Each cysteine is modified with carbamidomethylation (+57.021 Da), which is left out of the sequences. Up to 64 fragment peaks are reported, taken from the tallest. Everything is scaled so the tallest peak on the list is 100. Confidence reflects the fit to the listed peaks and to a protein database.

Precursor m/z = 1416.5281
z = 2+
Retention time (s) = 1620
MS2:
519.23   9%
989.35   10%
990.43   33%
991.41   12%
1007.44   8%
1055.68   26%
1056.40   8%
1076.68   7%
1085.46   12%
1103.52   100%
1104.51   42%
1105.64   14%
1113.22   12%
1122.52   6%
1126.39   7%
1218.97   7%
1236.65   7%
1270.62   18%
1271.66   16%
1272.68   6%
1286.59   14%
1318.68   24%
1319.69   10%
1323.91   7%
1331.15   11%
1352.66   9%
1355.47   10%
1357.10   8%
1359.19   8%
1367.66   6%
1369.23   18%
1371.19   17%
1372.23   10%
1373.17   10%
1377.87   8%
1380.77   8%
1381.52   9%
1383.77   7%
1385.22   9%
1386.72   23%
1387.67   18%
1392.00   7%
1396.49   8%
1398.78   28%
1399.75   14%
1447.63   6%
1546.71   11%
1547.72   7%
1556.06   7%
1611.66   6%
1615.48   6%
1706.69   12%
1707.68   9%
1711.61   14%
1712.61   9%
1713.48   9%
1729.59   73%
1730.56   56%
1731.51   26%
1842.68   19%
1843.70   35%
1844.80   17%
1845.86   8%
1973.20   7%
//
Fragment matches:
mz,ion
519.23,y5
990.43,y9
1103.52,y10
1386.72,y13
1546.71,y14
1706.69,y15
1843.70,y16
1055.68,y18++
1113.22,y19++
989.35,b8
1126.39,b9
1286.59,b10
1729.59,b14
1842.68,b15
1085.46,y10-H2O
1711.61,b14-H2O
991.41,y9 M+1
1104.51,y10 M+1
1387.67,y13 M+1
1547.72,y14 M+1
1707.68,y15 M+1
1712.61,b14-H2O M+1
1730.56,b14 M+1
1844.80,y16 M+1
Peptide: ATCCDDHEHCCPADLPVCDTDAGR
Confidence: confident, 99%
Error: -1.6 ppm
Share of listed intensity explained: 58%
Bond coverage: 9 of 23
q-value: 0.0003
Protein match: Uncharacterized protein (CHLRE_09g407700v5, A0A2K3DFE4)
Measured neutral mass: 2831.042 Da

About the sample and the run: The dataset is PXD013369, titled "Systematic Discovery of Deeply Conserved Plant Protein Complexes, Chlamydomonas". The origin of the sample is Chlamydomonas reinhardtii. The sample: run type: fraction series; material: whole cells; fraction: 50. Proteins were subjected to digestion with trypsin. Ions fragmented via CID. Fragments were measured at unit resolution, so match them within 0.5 m/z.